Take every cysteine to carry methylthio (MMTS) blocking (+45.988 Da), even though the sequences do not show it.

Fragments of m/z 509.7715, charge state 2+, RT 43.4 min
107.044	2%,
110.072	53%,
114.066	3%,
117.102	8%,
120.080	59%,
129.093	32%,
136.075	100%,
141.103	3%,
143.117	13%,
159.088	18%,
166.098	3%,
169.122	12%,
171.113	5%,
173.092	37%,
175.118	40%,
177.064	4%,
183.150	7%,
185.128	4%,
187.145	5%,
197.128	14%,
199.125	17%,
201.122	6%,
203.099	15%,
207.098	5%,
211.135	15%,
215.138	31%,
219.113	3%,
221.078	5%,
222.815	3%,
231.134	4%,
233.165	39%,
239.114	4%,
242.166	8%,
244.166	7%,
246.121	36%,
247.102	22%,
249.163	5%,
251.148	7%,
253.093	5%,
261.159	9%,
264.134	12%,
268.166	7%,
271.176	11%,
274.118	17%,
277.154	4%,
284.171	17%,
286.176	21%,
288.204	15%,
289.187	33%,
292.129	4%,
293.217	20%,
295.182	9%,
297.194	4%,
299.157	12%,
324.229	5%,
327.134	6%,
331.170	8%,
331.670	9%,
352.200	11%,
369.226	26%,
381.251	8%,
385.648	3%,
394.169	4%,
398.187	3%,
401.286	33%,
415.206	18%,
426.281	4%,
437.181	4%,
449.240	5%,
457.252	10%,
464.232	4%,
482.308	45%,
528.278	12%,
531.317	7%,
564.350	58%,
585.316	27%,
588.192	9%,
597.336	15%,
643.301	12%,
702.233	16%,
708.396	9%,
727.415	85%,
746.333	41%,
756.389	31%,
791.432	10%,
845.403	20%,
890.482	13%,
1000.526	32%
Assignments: 175.118 y_1 +R, 288.204 y_2 +I, 401.286 y_3 +I, 564.350 y_4 +Y, 727.415 y_5 +Y, 890.482 y_6 +Y, 292.129 b_2 +QY, 271.176 y_2-17, 274.118 b_2-18, 437.181 b_3-18, 264.134 a_2, 136.075 Y immonium
Rank 1: QYYYIIR (0.99)
Monoisotopic mass: 1017.5284 Da | Precursor mass error: +0.1 ppm | Cleavages seen: 6 of 6
Likely interfering peptide: TAVCDIPPR, 2+, precursor 509.25. Ions: 173.092 b_2, 369.226 y_3, 482.308 y_4, 597.336 y_5, 746.333 y_6, 845.403 y_7

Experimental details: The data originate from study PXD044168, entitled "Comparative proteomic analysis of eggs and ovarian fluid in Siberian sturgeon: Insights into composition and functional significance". Biological source: Acipenser baerii. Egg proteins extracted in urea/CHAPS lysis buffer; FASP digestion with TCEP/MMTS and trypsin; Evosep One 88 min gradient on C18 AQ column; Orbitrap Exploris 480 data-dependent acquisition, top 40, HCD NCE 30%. The sample was digested using trypsin. Note that the instrument was Orbitrap Exploris 480.